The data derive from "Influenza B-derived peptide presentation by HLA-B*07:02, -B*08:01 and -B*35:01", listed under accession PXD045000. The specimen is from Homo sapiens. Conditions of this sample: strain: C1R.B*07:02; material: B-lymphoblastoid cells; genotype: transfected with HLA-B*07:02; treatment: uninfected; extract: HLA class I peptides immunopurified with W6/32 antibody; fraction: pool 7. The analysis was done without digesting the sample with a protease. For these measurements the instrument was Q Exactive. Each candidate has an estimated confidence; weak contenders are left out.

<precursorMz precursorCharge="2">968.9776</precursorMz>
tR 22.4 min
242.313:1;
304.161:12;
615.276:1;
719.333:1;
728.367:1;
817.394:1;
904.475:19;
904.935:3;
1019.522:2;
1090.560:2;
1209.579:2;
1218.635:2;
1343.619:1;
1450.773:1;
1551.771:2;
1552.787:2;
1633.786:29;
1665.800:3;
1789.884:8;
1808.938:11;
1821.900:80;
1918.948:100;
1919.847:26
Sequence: DRNTQIYKAQAQTDRE
Certainty: firm, 99%
Elemental formula: C79H129N27O30
Error: +0.4 ppm
Explained intensity: 47%
Protein: HLA class I histocompatibility antigen, B alpha chain (HLA-B, P01889)
Position in protein: 85-100
Species: Homo sapiens
Precursor neutral mass: 1935.941 Da
Residues whose order the peaks leave open: T4-Q5, Y7-K8, A11-D14
Interpreted peaks:
y2 +RE: 304.16
y6: 719.33
y10: 1209.58
y13 +TQI: 1551.77
y14 +N: 1665.80
y15 +R: 1821.90
b5: 615.28
b6 +I: 728.37
b8 +YK: 1019.52
b9 +A: 1090.56
b14: 1633.79
b14²⁺: 817.39
b15 +R: 1789.88
y13+i: 1552.79